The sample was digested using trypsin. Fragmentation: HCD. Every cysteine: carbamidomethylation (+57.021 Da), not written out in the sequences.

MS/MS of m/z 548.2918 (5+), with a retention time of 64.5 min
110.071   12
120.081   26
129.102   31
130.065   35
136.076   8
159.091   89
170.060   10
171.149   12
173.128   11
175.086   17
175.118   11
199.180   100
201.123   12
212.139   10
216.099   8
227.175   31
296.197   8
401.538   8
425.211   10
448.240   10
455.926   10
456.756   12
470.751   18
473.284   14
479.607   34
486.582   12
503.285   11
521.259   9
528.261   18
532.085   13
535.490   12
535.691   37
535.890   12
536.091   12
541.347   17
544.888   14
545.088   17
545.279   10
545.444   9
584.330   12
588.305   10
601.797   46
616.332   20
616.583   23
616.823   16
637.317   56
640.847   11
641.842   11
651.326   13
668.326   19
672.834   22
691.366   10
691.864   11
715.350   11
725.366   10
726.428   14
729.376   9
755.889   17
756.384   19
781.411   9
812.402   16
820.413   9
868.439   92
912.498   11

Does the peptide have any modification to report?
Yes. Mods: oxidation on M1.

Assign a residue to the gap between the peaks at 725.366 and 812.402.
The distance between the peaks is 87.036, which fits the residue mass of serine (S), 87.032.

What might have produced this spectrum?
M[+15.9949]KFTRPLFKDLAAFDKSHDQAVR [near certain, 99%]

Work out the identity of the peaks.
175.118 → y1
473.284 → y4
588.305 → y5
725.366 → y6
812.402 → y7
470.751 → y8 2+
528.261 → y9 2+
601.797 → y10 2+
401.538 → y10 3+
637.317 → y11 2+
425.211 → y11 3+
672.834 → y12 2+
729.376 → y13 2+
486.582 → y13 3+
640.847 → b10 2+
212.139 → b2-CH4SO
535.490 → parent-CH4SO 5+
544.888 → parent-NH3 5+
110.071 → imm. H
120.081 → imm. F
535.691 → parent-CH4SO 5+ M+1
535.890 → parent-CH4SO 5+ M+2
536.091 → parent-CH4SO 5+ M+3
545.088 → parent-NH3 5+ M+1

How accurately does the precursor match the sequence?
Computed m/z 548.2907, giving +2.1 ppm error.